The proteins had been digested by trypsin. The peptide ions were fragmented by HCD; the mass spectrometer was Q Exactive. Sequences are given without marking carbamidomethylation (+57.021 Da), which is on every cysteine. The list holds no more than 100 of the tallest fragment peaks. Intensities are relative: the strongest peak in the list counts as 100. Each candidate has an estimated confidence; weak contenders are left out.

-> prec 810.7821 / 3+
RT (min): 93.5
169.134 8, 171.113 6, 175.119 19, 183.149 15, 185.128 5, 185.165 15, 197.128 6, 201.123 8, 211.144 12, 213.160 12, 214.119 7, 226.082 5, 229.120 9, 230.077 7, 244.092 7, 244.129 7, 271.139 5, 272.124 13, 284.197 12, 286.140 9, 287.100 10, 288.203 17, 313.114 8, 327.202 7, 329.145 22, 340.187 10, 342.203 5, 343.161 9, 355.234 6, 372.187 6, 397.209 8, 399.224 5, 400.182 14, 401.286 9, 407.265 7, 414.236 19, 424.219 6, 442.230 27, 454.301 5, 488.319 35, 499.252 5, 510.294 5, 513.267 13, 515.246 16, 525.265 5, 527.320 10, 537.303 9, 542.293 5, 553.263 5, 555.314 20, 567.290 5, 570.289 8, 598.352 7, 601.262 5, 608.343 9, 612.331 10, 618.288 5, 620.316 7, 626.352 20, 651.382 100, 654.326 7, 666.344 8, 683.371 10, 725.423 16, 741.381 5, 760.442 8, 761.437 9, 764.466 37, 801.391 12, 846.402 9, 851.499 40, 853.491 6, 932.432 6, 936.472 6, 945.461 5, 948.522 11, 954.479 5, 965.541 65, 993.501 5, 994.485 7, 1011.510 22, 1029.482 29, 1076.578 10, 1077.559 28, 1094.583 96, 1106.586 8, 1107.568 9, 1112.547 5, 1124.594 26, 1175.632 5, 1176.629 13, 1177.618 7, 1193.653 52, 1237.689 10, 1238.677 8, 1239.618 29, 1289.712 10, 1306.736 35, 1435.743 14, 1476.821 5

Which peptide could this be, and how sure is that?
DGVGLLAVNDGILVENSIYSILR (very high, 99%)

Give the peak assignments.
int(GL) = 171.11; y1 = 175.12; int(LA) = 185.13; int(LV-CO) = 185.17; int(SI) = 201.12; int(LV) = 213.16; int(VN) = 214.12; int(EN-H2O) = 226.08; int(VE) = 229.12; int(ND) = 230.08; int(EN) = 244.09; a3 = 244.13; b3 = 272.12; int(GLL) = 284.20; int(DGI) = 286.14; int(NDG) = 287.10; y2 = 288.20; int(GVGL) = 327.20; b4 = 329.15; int(LVE) = 342.20; int(VEN) = 343.16; int(GLLA) = 355.23; int(DGIL) = 399.22; int(AVND) = 400.18; y3 = 401.29; a5 = 414.24; b5-H2O = 424.22; b5 = 442.23; y4 = 488.32; a6 = 527.32; b6-H2O = 537.30; b6 = 555.31; a7 = 598.35; b7-H2O = 608.34; b7 = 626.35; y5 = 651.38; b8 = 725.42; y6 = 764.47; y7 = 851.50; b10-H2O = 936.47; y8-NH3 = 948.52; y8 = 965.54; b11-H2O = 993.50; b11-NH3 = 994.49; b11 = 1011.51; y9-H2O = 1076.58; y9-NH3 = 1077.56; y9 = 1094.58; b12-H2O = 1106.59; b12-NH3 = 1107.57; b12 = 1124.59; y10-H2O = 1175.63; y10-NH3 = 1176.63; y10 = 1193.65; b13 = 1237.69; y11-NH3 = 1289.71; y11 = 1306.74

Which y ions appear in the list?
y1, y2, y3, y4, y5, y6, y7, y8, y9, y10 and y11.

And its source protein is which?
Farnesyl pyrophosphate synthase (PSYICH_LOCUS1910, A0A9P0G788), residues 202 to 224; the same sequence is also encoded elsewhere (other genes: 1).

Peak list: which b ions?
b3, b4, b5, b6, b7, b8, b11, b12 and b13.